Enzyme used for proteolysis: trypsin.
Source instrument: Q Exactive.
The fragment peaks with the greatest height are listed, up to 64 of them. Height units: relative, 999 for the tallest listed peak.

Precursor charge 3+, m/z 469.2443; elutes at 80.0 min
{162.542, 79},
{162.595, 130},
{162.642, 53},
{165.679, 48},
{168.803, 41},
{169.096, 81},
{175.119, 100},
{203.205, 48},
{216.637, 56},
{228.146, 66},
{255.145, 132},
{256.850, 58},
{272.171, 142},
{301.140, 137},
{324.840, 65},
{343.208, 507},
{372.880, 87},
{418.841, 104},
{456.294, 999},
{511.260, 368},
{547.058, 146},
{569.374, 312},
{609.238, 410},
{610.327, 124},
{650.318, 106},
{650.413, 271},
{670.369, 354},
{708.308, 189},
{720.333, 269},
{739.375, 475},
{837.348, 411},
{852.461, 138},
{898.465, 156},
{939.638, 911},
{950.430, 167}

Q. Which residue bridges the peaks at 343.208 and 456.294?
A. That is a gap of 113.086, so it matches leucine or isoleucine (L/I) (residue mass 113.084).

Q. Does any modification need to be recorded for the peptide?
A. Yes, this peptide has phosphorylation on S3.

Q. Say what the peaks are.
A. 175.119: y1 +R; 272.171: y2 +P; 343.208: y3 +A; 456.294: y4 +L; 569.374: y5 +L; 228.146: b2 +RA; 609.238: b5 +S[Phospho]VD; 708.308: b6 +V; 837.348: b7 +E; 950.430: b8 +L; 255.145: y2-NH3; 511.260: b5-H3PO4; 610.327: b6-H3PO4; 739.375: b7-H3PO4; 852.461: b8-H3PO4; 169.096: internal AP

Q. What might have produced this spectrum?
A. RAS[Phospho]VDVELLAPR
P(correct): 0.99